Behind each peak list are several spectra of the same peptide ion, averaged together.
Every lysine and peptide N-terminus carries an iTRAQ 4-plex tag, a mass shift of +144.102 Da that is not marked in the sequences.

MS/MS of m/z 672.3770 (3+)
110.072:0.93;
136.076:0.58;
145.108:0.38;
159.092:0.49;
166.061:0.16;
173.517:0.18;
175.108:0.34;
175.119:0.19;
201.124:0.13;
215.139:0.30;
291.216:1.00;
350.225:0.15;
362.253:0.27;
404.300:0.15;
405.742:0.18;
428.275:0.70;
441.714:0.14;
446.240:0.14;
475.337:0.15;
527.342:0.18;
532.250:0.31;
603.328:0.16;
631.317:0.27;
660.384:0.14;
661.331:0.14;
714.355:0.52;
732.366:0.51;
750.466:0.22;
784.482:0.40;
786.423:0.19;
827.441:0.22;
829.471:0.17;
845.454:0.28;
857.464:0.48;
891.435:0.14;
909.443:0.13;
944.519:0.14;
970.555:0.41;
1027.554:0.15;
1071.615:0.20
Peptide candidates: {"QGSDVTIVTWGSLVHK": 0.99}
Mods: only the fixed ones
Elemental formula: C85[13C]6H147N23[15N]2O26
Calculated monoisotopic mass: 2014.1091 Da
Stretches of unproven order: Q1-D4, G11-L13
Assignments: 110.072 (imm(H)), 145.108 (cleaved tag), 159.092 (imm(W)), 201.124 (int VT), 215.139 (int TI), 291.216 (y1), 350.225 (int LVH), 428.275 (y2), 527.342 (y3), 532.250 (b4), 603.328 (a5), 631.317 (b5), 714.355 (b6-H2O), 732.366 (b6), 784.482 (y6), 827.441 (b7-H2O), 845.454 (b7), 944.519 (b8), 970.555 (y7), 1027.554 (b9-H2O), 1071.615 (y8)

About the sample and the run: The biological material was derived from Plasmodium falciparum. These are HCD spectra.